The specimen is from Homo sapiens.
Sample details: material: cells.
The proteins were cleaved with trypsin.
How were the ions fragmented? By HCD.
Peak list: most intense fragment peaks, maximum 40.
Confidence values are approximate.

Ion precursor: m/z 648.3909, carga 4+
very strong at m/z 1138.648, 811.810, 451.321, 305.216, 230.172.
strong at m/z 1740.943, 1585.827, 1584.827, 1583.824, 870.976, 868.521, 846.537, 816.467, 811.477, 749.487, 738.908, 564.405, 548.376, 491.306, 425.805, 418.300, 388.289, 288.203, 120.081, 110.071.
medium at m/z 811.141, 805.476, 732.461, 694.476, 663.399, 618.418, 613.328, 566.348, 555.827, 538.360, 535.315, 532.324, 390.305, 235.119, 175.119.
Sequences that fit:
- (tmtpro)-LK(tmtpro)PQYLEELPGQLK(tmtpro) with a sodium ion in place of a proton (+21.982 Da) (unlocalised) [90%]
Fragment ions: 451.32 y1 | 564.41 y2 | 749.49 y4 | 846.54 y5 | 555.83 y7 2+ | 1740.94 y12 | 870.98 y12 2+ | 418.30 b1 | 425.81 b2 2+ | 538.36 b4 2+ | 816.47 b8 2+ | 732.46 y4-NH3 | 390.31 a1 | 305.22 whole tag